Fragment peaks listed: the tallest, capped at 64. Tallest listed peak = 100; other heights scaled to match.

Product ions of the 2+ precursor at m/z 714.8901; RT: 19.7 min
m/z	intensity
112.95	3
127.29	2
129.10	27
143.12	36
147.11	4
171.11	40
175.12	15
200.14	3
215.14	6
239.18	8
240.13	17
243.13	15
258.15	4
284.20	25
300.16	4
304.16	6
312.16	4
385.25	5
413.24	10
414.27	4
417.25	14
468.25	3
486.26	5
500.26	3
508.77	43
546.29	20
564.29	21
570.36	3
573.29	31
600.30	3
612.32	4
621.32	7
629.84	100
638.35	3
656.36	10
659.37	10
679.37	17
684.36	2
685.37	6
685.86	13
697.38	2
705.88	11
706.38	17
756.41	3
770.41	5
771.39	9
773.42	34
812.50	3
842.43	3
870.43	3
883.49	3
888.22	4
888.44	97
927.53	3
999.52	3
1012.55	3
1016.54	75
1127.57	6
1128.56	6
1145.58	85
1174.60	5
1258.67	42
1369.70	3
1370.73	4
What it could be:
- AVIEKDNIELER, 99%
Mods: none
Calculated mass: 1427.7620 Da
Cleavages seen: 11 of 11
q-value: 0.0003
Source protein: Elongation factor Ts (tsf, F0RC27)
Labelled peaks:
* 175.12 = y1 +R
* 304.16 = y2 +E
* 417.25 = y3 +L
* 546.29 = y4 +E
* 659.37 = y5 +I
* 773.42 = y6 +N
* 888.44 = y7 +D
* 1016.54 = y8 +K
* 508.77 = y8 2+
* 1145.58 = y9 +E
* 573.29 = y9 2+
* 1258.67 = y10 +I
* 629.84 = y10 2+
* 679.37 = y11 2+ +V
* 171.11 = b2 +AV
* 284.20 = b3 +I
* 413.24 = b4 +E
* 656.36 = b6 +KD
* 770.41 = b7 +N
* 883.49 = b8 +I
* 870.43 = y7-H2O
* 500.26 = y8-NH3 2+
* 1127.57 = y9-H2O
* 1128.56 = y9-NH3
* 564.29 = y9-H2O 2+
* 621.32 = y10-NH3 2+
* 638.35 = b6-H2O
* 143.12 = a2
* 385.25 = a4
* 705.88 = prec-H2O 2+
* 706.38 = prec-NH3 2+
* 215.14 = internal-IE-CO
* 240.13 = internal-EK-H2O
* 243.13 = internal-IE
* 258.15 = internal-EK

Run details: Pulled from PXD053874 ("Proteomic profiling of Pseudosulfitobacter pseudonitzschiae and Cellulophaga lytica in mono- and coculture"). Organisms in this study: Cellulophaga lytica and Pseudosulfitobacter pseudonitzschiae. The study examines how coculture on agar affects the proteomes of the marine bacteria Pseudosulfitobacter pseudonitzschiae SW and Cellulophaga lytica PlyA2, which interact through microbial hitchhiking. Monocultures of each strain and cocultures were grown on rich marine agar, with four biological replicate plates per condition, and analysed by label-free shotgun proteomics. Sample details: material: cells from agar colonies; medium: RMAR agar (1.2% agar). Peptides were generated by digestion with trypsin. The measurements used Orbitrap Exploris 480 as the mass spectrometer and HCD for fragmentation.